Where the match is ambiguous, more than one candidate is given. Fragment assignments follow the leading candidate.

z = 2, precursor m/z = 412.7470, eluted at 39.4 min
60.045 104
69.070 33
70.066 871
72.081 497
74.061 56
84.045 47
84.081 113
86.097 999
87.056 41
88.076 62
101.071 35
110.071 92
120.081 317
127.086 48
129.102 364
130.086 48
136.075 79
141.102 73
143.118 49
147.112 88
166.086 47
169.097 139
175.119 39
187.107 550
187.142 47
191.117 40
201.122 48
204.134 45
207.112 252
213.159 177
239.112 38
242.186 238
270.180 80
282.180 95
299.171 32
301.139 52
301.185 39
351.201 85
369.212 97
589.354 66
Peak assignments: none made
First choice: no reliable match

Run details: Experimental condition: material: liver. Proteolytic enzyme: trypsin. Acquired with HCD fragmentation.